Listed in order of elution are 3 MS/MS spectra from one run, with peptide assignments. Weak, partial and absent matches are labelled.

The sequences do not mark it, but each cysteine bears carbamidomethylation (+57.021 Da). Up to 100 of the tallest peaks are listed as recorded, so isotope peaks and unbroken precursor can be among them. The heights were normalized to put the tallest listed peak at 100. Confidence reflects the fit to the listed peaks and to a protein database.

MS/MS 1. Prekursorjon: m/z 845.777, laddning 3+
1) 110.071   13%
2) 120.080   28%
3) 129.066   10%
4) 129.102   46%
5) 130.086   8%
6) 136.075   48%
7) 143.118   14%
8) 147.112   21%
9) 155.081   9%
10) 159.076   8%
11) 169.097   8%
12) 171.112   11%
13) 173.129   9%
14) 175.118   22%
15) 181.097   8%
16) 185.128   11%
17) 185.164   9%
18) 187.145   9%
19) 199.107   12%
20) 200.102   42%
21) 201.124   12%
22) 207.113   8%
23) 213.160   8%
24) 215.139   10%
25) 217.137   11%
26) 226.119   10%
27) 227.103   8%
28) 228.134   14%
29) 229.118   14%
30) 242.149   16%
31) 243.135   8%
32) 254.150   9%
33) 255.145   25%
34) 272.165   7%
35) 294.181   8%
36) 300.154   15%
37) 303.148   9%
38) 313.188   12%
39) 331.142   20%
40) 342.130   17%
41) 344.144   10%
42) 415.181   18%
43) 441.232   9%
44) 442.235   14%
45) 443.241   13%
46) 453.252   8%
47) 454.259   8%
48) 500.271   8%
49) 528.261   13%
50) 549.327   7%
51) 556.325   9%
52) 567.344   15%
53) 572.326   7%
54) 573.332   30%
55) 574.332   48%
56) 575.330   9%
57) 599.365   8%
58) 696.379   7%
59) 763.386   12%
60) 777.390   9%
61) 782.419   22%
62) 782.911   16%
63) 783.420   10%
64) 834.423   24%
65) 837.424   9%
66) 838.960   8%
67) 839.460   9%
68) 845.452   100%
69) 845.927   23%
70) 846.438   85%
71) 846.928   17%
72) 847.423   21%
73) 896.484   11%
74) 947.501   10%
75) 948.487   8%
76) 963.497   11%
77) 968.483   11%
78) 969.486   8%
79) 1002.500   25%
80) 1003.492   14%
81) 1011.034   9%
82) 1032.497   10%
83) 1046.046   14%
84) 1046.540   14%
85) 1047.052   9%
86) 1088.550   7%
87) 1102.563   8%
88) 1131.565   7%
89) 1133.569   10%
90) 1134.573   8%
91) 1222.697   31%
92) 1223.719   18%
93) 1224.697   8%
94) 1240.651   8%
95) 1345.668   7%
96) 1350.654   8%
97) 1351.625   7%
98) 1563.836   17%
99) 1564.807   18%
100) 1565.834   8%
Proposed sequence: AGAMIADLDLPEDPKTTYTIGTIK with an M+1 precursor, probability 0.90
Bonds covered: 10 of 23
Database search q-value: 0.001
Explained peaks:
mz,ion
147.112,y1+
1222.697,y11+
1563.836,y14+
782.419,y14++
838.960,y15++
896.484,y16++
1046.046,y19++
129.066,b2+
200.102,b3+
331.142,b4+
1002.500,b19++
129.102,y1-H2O+
130.086,y1-NH3+
201.124,y4-NH3++
303.148,a4+
300.154,int(IAD)
342.130,int(PED)
344.144,int(DLD)
415.181,int(ADLD)
136.075,immonium Y
839.460,y15++ isotope
1046.540,y19++ isotope

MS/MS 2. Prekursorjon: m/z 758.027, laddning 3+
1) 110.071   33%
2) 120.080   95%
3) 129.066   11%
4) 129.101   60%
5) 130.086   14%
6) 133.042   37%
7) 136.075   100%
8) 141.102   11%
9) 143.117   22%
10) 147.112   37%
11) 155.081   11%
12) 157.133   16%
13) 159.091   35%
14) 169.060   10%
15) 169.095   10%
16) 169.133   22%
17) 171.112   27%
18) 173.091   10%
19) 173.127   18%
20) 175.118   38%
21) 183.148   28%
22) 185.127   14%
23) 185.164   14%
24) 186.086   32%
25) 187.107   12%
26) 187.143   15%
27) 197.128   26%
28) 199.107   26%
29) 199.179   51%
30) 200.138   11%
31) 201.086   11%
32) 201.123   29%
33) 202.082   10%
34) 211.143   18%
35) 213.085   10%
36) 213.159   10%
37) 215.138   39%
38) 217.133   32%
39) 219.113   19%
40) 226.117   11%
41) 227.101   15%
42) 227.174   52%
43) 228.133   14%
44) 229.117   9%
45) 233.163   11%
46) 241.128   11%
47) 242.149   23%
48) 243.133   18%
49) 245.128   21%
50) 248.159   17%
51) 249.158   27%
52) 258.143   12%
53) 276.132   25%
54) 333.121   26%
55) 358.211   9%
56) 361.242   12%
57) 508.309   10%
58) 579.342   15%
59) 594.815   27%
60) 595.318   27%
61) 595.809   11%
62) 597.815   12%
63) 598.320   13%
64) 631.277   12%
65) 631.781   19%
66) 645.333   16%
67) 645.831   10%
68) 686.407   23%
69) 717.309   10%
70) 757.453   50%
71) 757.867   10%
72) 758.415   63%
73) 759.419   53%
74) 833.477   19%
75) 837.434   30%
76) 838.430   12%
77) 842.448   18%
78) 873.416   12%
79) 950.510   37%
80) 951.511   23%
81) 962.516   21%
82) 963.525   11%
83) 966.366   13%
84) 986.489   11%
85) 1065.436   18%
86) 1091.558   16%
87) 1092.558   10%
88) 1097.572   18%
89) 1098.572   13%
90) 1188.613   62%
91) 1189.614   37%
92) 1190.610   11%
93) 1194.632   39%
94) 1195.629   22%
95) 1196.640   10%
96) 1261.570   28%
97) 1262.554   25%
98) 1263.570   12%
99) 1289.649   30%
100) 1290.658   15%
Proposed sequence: GQM[Oxidation]VN[Deamidated]GICSNPFLEEAFLTK, probability 0.90
Bonds covered: 12 of 19
Explained peaks:
mz,ion
147.112,y1+
248.159,y2+
361.242,y3+
508.309,y4+
579.342,y5+
837.434,y7+
950.510,y8+
1097.572,y9+
1194.632,y10+
597.815,y10++
186.086,b2+
333.121,b3+
717.309,b7+
129.101,y1-H2O+
130.086,y1-NH3+
169.060,b2-NH3+
358.211,int(PFL)
120.080,immonium F
133.042,immonium C(cam)
598.320,y10++ isotope
838.430,y7+ isotope
951.511,y8+ isotope
1098.572,y9+ isotope
1195.629,y10+ isotope
1196.640,y10+ 2nd isotope

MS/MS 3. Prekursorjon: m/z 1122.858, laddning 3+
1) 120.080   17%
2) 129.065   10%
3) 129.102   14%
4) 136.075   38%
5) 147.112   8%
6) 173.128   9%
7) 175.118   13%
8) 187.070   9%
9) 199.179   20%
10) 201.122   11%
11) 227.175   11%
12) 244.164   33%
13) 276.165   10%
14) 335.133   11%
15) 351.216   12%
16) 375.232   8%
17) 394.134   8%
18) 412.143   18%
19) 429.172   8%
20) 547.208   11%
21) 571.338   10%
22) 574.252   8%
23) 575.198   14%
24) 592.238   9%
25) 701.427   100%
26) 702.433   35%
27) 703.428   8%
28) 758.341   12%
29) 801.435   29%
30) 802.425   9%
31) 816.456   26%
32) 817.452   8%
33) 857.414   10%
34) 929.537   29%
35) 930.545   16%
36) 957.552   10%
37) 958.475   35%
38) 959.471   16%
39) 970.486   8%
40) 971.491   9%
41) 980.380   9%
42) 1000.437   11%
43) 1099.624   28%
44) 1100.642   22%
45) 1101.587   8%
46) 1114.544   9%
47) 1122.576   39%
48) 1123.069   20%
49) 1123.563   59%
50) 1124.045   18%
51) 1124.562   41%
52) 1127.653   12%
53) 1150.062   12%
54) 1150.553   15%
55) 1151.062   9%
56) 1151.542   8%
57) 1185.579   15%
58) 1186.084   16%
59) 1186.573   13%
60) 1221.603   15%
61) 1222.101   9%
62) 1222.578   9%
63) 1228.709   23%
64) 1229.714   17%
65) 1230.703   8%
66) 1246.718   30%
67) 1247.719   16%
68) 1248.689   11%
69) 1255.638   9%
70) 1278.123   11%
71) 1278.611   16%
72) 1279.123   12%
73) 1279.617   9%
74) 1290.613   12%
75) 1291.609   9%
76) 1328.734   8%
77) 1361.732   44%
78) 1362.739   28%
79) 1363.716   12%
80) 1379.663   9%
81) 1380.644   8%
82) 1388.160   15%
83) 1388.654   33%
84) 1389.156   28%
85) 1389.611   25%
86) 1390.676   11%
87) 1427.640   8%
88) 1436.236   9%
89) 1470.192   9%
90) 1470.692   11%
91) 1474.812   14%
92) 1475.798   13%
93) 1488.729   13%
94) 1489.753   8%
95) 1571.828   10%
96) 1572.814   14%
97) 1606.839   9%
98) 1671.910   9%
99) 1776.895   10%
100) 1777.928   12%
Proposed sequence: unknown

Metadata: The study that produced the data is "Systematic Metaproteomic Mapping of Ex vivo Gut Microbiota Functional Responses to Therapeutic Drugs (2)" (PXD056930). Sample details: organism: human gut metagenome; material: feces (ex vivo cultured gut microbiota). Enzyme: trypsin. How were the spectra acquired? On Orbitrap Exploris 480, using HCD.